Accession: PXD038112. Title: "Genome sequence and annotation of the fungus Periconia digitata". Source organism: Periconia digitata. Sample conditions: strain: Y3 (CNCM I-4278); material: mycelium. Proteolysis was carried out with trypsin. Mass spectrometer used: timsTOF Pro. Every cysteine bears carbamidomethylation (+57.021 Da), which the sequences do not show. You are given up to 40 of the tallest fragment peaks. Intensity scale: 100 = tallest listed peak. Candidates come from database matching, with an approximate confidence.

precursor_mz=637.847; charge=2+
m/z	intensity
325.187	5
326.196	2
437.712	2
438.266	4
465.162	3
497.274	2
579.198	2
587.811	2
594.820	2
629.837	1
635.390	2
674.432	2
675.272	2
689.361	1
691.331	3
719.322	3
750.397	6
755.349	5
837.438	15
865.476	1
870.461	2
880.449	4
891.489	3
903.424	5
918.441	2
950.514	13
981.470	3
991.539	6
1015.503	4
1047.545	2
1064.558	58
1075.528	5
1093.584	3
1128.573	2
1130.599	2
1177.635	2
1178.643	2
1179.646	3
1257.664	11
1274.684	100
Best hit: PINISDDFILK
Confidence in the match: 99%
Mods: none
Formula: C59H95N13O18
Intensity explained: 75%
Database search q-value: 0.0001
Species: Periconia digitata
Labelled peaks:
m/z 750.397: y6
m/z 837.438: y7
m/z 950.514: y8
m/z 1064.558: y9
m/z 1177.635: y10
m/z 325.187: b3
m/z 438.266: b4
m/z 755.349: b7
m/z 1015.503: b9
m/z 1128.573: b10
m/z 1047.545: y9-NH3
m/z 1274.684: precursor
m/z 1178.643: y10 iso1
m/z 1179.646: y10 iso2